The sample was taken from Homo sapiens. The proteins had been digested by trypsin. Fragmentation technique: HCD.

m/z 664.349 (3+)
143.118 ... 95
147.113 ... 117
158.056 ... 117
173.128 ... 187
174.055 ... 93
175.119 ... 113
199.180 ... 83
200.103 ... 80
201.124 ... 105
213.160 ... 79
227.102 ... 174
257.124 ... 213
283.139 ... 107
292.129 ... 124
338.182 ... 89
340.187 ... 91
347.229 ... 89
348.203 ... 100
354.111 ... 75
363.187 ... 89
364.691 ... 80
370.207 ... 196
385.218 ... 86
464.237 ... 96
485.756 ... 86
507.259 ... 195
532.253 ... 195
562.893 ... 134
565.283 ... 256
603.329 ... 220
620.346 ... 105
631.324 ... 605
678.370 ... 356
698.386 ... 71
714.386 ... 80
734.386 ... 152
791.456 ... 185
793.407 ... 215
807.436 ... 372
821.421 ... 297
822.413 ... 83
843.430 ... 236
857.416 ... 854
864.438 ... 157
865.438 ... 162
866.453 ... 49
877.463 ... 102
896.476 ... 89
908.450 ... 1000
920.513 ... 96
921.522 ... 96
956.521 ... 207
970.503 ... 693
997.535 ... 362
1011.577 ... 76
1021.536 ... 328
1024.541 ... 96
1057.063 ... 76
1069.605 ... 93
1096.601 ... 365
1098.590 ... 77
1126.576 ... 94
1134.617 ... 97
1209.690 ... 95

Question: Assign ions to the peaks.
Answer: y1+ +K 147.113, y3+ +SL 347.229, y4+ +C[Carbamidomethyl] 507.259, y5+ +L 620.346, y6+ +N 734.386, y7+ +S 821.421, y8+ +S 908.450, y9+ +L 1021.536, y10+ +L 1134.617, b3+ +RID 385.218, b4+ +M[Oxidation] 532.253, b5+ +V 631.324, b6++ +P 364.691, b7+ +E 857.416, b8+ +L 970.503, b8++ 485.756, a5+ 603.329, int. LS-CO 173.128, int. LS 201.124, int. PE 227.102, int. PEL 340.187

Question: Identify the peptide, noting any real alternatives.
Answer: RIDM[Oxidation]VPELLSSNLC[Carbamidomethyl]SLK, 99%

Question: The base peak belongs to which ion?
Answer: The peak at m/z 908.450 belongs to y8+, i.e. the last 8 residues (SSNLCSLK), charge 1+.